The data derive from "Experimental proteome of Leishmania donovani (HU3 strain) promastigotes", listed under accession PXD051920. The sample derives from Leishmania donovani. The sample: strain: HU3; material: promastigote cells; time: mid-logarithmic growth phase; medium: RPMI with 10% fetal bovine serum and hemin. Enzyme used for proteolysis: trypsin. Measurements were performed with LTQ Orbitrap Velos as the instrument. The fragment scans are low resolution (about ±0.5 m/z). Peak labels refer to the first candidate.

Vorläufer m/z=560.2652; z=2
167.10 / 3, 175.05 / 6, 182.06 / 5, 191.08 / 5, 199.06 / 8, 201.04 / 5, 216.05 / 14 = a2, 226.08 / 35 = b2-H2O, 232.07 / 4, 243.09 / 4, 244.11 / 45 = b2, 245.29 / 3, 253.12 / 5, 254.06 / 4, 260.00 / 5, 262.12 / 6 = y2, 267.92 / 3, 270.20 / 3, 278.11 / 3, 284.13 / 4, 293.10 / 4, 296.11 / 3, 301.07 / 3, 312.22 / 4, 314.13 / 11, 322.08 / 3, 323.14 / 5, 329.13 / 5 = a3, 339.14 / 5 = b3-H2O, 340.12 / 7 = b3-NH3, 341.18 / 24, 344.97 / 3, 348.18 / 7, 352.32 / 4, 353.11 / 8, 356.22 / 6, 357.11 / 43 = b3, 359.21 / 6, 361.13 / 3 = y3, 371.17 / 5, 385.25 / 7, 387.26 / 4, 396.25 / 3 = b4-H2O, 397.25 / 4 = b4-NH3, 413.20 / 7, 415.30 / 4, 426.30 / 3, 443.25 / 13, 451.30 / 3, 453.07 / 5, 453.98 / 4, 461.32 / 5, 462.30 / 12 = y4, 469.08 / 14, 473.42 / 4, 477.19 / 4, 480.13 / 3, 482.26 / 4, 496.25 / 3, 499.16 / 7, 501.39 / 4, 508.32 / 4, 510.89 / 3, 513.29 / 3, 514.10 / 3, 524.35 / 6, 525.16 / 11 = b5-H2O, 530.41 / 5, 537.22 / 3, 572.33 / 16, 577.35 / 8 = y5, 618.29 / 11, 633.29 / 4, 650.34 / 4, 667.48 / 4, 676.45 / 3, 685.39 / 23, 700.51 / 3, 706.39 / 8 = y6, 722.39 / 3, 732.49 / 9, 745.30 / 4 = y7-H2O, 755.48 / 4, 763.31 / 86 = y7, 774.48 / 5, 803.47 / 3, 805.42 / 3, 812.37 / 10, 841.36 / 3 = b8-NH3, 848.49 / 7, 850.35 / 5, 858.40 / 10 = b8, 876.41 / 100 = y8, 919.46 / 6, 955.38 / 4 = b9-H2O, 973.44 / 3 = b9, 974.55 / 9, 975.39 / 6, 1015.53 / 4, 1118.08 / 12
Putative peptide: NELGEDTVDK
How sure: 99%
Runners-up: none in contention
Mods: none
Molecular formula: C45H74N12O21
Monoisotopic mass: 1118.5091 Da
Mass error: +6.0 ppm
Bonds covered: 8 of 9
Neutral mass: 1118.516 Da
Stretches of unproven order: N1-E2